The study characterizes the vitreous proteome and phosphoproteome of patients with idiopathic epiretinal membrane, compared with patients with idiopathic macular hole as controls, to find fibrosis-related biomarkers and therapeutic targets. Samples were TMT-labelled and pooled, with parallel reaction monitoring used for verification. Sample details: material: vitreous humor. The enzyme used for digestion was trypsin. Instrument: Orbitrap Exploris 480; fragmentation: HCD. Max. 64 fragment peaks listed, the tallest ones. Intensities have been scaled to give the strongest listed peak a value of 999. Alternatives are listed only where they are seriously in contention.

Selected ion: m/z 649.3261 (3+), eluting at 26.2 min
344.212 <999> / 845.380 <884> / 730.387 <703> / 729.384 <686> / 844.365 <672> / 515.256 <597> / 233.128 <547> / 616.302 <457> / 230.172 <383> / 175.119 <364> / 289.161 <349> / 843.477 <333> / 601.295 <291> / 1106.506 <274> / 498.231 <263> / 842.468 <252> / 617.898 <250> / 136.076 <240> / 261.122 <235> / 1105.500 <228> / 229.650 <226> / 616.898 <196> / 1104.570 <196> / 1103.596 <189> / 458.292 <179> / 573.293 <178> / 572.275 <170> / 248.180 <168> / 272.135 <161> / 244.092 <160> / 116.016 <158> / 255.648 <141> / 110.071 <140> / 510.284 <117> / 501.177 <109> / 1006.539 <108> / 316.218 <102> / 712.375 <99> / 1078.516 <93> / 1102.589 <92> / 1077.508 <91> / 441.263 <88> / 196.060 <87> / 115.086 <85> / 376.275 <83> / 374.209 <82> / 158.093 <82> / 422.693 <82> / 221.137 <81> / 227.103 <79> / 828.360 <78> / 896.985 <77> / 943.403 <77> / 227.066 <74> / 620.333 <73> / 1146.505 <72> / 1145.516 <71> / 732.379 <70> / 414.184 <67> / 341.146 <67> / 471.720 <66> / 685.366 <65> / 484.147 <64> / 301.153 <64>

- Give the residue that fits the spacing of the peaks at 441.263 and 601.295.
  The distance between the peaks is 160.032, which fits the residue mass of cysteine (C) with carbamidomethylation, 160.031.

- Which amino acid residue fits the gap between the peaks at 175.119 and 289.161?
  The interval measures 114.042 and matches asparagine (N), residue mass 114.043.

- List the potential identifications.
  (+229.16)-NPC(+57.02)QDPYILTPENR
P(correct): 99%

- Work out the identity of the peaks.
  344.21 b(1) | 729.38 y(6) | 515.26 y(4) | 616.30 y(5) | 175.12 y(1) | 289.16 y(2) | 601.30 b(3) | 498.23 y(4)-NH3 | 842.47 y(7) | 136.08 immonium Y | 573.29 a(3) | 272.14 y(2)-NH3 | 501.18 PC(+57.02)QD internal | 316.22 a(1) | 1102.59 y(9) | 441.26 b(2) | 374.21 PYI internal | 158.09 y(1)-NH3 | 341.15 QDP internal

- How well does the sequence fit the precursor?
  The expected m/z is 649.3262, making the error -0.1 ppm.

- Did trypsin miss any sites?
  None were missed.